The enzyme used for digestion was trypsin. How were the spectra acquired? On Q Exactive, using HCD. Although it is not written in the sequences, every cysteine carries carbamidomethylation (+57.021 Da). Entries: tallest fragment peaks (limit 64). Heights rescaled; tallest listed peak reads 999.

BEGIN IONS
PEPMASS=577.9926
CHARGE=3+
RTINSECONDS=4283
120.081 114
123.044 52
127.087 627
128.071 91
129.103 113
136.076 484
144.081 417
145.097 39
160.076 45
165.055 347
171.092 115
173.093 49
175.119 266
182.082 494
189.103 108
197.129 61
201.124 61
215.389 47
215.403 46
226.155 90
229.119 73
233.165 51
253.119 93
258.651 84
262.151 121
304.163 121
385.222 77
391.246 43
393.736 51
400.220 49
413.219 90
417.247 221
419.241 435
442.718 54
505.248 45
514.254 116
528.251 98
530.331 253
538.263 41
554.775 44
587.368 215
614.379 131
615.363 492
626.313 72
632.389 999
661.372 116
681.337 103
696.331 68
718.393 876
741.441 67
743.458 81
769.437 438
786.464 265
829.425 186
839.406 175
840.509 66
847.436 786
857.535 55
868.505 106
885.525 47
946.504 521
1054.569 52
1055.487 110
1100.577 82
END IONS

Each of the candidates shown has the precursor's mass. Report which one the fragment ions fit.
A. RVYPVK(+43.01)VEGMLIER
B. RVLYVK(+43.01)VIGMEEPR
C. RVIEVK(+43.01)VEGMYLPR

A (RVYPVK(+43.01)VEGMLIER). b and y ions matched: 14 for A, 1 for B and 1 for C.

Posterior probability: 0.90
Marked peaks: y1 at 175.119, y2 at 304.163, y3 at 417.247, y4 at 530.331, y5 at 661.372, y6 at 718.393, y7 at 847.436, y8 at 946.504, b3 at 419.241, b4^2 at 258.651, b5 at 615.363, b6 at 786.464, b6^2 at 393.736, b7 at 885.525, y3-NH3 at 400.220, y7-H2O at 829.425, y9-NH3 at 1100.577, b6-NH3 at 769.437, b6-NH3^2 at 385.222, b7-NH3 at 868.505, b9-NH3 at 1054.569, a3 at 391.246, a5 at 587.368, a7 at 857.535, int PV at 197.129, int VE-CO at 201.124, int VE at 229.119, imm(Y) at 136.076